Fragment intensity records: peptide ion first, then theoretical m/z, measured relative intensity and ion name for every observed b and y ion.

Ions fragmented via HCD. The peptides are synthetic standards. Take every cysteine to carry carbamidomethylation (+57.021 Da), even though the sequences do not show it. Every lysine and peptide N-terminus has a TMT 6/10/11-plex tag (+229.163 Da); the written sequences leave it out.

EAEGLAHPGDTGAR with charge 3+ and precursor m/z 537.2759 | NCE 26
175.119 4 y1
337.167 29 y7++
359.213 1 b1
404.225 15 y4
405.696 12 y8++
441.215 2 y9++
469.251 50 b7++
517.777 2 b8++
519.252 3 y5
526.268 3 y11++
559.292 4 b3
576.274 9 y6
603.801 12 b10++
616.314 7 b4
673.326 100 y7
682.836 2 b12++
718.354 4 b13++
729.398 15 b5
800.435 62 b6
810.385 4 y8
881.422 2 y9
937.494 9 b7

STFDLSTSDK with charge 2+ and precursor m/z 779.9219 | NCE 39
317.202 34 b1
376.276 100 y1
418.250 24 b2
491.303 11 y2
565.318 10 b3
578.335 15 y3
679.382 14 y4
680.345 86 b4
766.414 20 y5
793.429 14 b5
879.498 21 y6
981.509 3 b7
994.525 6 y7
1068.541 2 b8
1141.594 4 y8
1183.568 8 b9
1242.641 3 y9

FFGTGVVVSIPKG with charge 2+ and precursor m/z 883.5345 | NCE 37
377.239 19 b1
433.297 5 y2
524.307 12 b2
530.350 100 y3
581.328 7 b3
643.434 7 y4
682.376 7 b4
730.466 12 y5
739.398 14 b5
829.534 7 y6
838.466 23 b6
846.018 4 b12++
928.603 7 y7
937.534 18 b7
1036.603 10 b8
1123.635 10 b9
1236.719 3 b10

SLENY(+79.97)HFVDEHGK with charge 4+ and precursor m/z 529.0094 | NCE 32
285.682 38 y3++
350.203 52 y4++
376.276 43 y1
399.879 9 y8+++
430.286 7 b2
433.297 100 y2
518.903 15 y10+++
527.234 41 b6++
530.785 39 y7++
559.329 13 b3
599.314 11 y8++
600.768 24 b7++
673.372 18 b4
707.816 71 b9++
772.337 27 b10++
916.401 8 b5

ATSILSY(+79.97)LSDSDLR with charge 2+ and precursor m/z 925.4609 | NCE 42
175.119 30 y1
288.203 100 y2
301.207 21 b1
402.255 12 b2
403.230 2 y3
489.287 28 b3
490.262 20 y4
602.371 20 b4
605.289 2 y5
692.321 2 y6
715.455 12 b5
802.487 7 b6
805.405 1 y7
1045.517 2 b7
1135.467 2 y9
1248.551 2 y10

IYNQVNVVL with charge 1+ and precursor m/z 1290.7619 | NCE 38
343.254 88 b1
506.318 47 b2
620.361 77 b3
748.419 100 b4
847.488 41 b5
961.530 63 b6
1060.599 12 b7

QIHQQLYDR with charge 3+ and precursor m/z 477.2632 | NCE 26
175.119 42 y1
290.146 14 y2
304.690 49 b3++
358.229 15 b1
368.719 100 b4++
411.709 22 y6++
432.748 84 b5++
453.209 44 y3
471.313 59 b2
480.238 21 y7++
489.290 32 b6++
536.780 2 y8++
566.293 62 y4
570.822 7 b7++
608.372 95 b3
628.335 54 b8++
694.352 74 y5
736.430 7 b4
822.410 53 y6